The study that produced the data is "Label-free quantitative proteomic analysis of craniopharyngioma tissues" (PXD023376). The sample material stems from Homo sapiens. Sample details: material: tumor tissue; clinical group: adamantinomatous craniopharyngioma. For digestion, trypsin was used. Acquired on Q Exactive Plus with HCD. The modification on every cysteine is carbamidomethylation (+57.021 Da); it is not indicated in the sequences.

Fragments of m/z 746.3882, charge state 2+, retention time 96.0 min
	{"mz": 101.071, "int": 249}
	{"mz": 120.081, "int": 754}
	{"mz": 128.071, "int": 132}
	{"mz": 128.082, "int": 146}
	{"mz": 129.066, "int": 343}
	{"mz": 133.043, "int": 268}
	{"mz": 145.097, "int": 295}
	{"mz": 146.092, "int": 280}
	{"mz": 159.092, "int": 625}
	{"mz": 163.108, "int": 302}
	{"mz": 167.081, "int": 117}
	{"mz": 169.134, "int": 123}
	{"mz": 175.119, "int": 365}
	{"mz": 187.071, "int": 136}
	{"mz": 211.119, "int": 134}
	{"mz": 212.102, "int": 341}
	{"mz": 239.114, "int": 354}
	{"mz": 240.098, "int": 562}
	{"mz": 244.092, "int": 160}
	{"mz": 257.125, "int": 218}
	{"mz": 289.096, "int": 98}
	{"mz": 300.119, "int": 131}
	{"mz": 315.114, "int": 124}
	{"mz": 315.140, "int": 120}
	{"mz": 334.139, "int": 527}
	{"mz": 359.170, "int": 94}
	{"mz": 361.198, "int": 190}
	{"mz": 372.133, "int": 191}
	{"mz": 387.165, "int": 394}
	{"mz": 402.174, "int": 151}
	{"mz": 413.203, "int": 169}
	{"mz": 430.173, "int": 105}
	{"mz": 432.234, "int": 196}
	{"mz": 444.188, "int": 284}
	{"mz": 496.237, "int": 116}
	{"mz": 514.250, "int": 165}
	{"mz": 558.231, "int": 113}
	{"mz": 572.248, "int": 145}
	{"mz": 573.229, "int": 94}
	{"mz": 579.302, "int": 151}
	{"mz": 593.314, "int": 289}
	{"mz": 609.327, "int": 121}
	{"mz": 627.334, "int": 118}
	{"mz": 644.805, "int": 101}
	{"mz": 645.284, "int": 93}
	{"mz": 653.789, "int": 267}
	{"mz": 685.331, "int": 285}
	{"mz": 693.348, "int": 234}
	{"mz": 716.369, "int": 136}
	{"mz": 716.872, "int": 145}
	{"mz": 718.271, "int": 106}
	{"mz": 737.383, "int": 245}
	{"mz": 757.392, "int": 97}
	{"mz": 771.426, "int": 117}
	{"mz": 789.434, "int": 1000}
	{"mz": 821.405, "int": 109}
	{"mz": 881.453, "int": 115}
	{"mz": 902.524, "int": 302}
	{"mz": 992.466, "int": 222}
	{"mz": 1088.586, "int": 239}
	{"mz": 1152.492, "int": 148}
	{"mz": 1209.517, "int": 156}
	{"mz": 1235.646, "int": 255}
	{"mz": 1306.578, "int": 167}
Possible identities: none found
Measured neutral mass: 1490.762 Da